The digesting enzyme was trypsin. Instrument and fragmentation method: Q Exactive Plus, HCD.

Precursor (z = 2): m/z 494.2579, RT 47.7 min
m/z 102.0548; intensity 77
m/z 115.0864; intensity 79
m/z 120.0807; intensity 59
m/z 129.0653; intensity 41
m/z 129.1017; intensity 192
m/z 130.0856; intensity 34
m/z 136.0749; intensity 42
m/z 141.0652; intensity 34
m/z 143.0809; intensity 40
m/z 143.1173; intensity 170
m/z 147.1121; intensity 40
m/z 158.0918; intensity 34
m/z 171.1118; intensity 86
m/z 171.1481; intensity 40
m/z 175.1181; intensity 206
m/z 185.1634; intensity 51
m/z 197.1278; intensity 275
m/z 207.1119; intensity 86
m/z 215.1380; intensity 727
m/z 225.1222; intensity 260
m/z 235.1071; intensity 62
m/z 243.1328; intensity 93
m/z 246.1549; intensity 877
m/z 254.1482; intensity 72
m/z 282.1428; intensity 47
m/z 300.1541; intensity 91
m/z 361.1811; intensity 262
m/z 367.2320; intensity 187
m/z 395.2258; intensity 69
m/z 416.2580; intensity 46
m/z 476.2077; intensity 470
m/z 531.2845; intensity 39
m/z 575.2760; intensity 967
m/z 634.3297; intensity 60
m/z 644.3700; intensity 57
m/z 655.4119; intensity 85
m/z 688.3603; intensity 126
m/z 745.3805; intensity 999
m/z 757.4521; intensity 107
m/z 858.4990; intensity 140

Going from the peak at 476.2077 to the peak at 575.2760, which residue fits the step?
The step is 99.0683; valine (V) has residue mass 99.0684 and matches it.

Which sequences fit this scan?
{"ELGLVDDAR": "high, 99%"}

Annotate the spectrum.
102.0548: a1
143.1173: int(LG-CO)
158.0918: y1-NH3
171.1118: int(LG)
175.1181: y1
215.1380: a2
225.1222: b2-H2O
243.1328: b2
246.1549: y2
282.1428: b3-H2O
300.1541: b3
361.1811: y3
395.2258: b4-H2O
476.2077: y4
575.2760: y5
688.3603: y6
745.3805: y7

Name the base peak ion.
m/z 745.3805 is due to y7, that is, the last 7 residues (GLVDDAR), charge 1+.